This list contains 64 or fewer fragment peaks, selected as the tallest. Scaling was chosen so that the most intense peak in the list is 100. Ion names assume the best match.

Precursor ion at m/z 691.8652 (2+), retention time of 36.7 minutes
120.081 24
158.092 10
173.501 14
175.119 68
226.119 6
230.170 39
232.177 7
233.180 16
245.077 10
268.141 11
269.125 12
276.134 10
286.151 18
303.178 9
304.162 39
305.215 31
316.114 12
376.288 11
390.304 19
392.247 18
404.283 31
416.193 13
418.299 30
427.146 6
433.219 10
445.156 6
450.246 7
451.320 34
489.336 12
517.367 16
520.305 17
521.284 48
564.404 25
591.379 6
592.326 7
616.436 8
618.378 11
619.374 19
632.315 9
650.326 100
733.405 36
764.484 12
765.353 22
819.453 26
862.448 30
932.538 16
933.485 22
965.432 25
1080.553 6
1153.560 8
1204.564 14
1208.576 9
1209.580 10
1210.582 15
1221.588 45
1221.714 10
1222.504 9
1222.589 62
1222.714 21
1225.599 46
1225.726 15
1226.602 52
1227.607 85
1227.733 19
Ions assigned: y1 175.119; y2 303.178; y3 450.246; y4 521.284; y5 650.326; y6 765.353; y8 965.432; b1 418.299; b2 489.336; b3 618.378; b4 733.405; b5 862.448; b6 933.485; b7 1080.553; y1-NH3 158.092; y2-NH3 286.151; y3-NH3 433.219; y5-H2O 632.315; a1 390.304; AED internal 316.114; AEDE internal 445.156; immonium F 120.081; whole tag 305.215
Leading candidate: [TMTpro]-LAEDEAFQR
Probability correct: 0.99
Modified residues: a TMTpro tag on the N-terminus
Precursor mass error: -0.3 ppm
Explained intensity: 40%
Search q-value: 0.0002
Protein match: Plectin (Plec, P30427)
Location: 2009-2017
Taxon: Rattus norvegicus
Neutral mass: 1381.716 Da

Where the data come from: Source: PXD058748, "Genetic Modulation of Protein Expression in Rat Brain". Sampled organism(s): Rattus norvegicus. Conditions of this sample: material: whole brain. Cleavage enzyme: trypsin. The mass spectrometer used was Orbitrap Fusion, with HCD as the fragmentation method.